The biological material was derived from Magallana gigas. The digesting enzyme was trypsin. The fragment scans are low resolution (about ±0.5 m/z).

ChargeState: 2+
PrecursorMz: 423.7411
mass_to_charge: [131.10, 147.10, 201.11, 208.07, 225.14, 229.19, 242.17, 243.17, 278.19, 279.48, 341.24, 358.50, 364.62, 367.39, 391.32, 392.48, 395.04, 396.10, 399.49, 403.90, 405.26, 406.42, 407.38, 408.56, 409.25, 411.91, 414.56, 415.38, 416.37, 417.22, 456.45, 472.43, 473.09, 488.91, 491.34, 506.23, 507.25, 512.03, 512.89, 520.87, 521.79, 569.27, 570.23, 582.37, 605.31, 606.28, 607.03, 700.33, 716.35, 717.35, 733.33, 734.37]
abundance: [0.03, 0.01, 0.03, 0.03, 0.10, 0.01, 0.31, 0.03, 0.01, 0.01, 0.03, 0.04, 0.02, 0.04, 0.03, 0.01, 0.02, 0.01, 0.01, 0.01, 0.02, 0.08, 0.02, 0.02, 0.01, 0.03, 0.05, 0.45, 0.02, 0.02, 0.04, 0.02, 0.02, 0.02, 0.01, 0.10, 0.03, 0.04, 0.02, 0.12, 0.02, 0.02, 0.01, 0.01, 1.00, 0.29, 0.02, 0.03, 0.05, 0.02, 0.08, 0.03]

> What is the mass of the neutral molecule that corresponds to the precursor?
Taking the proton mass 1.00728 off the m/z and then multiplying by 2 gives 845.468 Da.

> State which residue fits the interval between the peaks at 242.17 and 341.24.
gap=99.07; residue=valine (V); residue mass=99.07

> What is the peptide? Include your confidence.
LQVDLMK
Estimated probability: 99%
Competing matches: n/a

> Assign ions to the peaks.
225.14 is b2-17; 242.17 is b2; 341.24 is b3; 367.39 is y6(2+); 391.32 is y3; 506.23 is y4; 507.25 is y4 13C; 605.31 is y5; 606.28 is y5 13C; 700.33 is b6; 716.35 is y6-17; 717.35 is y6-17 13C; 733.33 is y6; 734.37 is y6 13C

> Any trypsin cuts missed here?
It has none.

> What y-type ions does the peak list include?
y3, y4, y5 and y6.